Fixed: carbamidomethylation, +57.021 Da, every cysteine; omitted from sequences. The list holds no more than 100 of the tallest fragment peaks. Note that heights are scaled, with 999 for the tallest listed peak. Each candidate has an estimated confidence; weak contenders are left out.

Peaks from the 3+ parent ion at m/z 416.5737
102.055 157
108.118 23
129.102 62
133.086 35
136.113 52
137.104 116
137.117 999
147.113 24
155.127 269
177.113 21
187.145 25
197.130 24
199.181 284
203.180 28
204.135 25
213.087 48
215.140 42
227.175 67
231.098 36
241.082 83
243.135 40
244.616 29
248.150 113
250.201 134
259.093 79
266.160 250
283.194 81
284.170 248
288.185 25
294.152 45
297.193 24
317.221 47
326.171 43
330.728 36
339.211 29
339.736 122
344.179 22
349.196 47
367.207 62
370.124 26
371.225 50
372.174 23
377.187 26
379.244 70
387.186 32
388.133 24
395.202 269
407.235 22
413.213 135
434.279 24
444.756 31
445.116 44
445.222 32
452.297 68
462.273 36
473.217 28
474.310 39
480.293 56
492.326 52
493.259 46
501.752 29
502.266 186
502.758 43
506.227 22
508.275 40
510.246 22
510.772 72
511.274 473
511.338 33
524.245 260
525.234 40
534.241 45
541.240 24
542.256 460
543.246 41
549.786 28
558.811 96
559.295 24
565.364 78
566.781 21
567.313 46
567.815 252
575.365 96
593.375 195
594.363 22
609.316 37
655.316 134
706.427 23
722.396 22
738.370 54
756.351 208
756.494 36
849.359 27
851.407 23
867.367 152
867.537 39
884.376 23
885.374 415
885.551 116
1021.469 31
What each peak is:
155.127,y(1)
284.170,y(2)
413.213,y(3)
542.256,y(4)
511.274,y(8)^2+
567.815,y(9)^2+
227.175,b(2)
492.326,b(4)
593.375,b(5)
297.193,b(5)^2+
137.117,y(1)-H2O
266.160,y(2)-H2O
395.202,y(3)-H2O
524.245,y(4)-H2O
525.234,y(4)-NH3
738.370,y(6)-H2O
502.266,y(8)-H2O^2+
502.758,y(8)-NH3^2+
558.811,y(9)-H2O^2+
559.295,y(9)-NH3^2+
575.365,b(5)-H2O
288.185,b(5)-H2O^2+
199.181,a(2)
187.145,internal TL-CO
197.130,internal TL-H2O
213.087,internal ET-H2O
215.140,internal TL
231.098,internal ET
241.082,internal EE-H2O
243.135,internal LE
250.201,internal LK(+8)
259.093,internal EE
326.171,internal ETL-H2O
344.179,internal ETL
349.196,internal K(+8)ET-H2O
367.207,internal K(+8)ET
370.124,internal EEE-H2O
372.174,internal LEE
379.244,internal LK(+8)E
388.133,internal EEE
480.293,internal LK(+8)ET
102.055,imm E
Candidate: LLK(+8)ETLEEEK(+8)
Estimated confidence: 99%
Modifications: a heavy SILAC label on K3 and a heavy SILAC label on K10; Formula: C42[13C]12H94N8[15N]4O20; Error: +0.1 ppm; Share of listed intensity explained: 65%; Bonds covered: 8 of 9; Protein match: Protein YciF (yciF, P21362); Stretches of unproven order: K3-E4

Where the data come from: The origin of the sample is Escherichia coli. The sample was digested using trypsin. Spectra from LTQ Orbitrap Elite, fragmentation method HCD.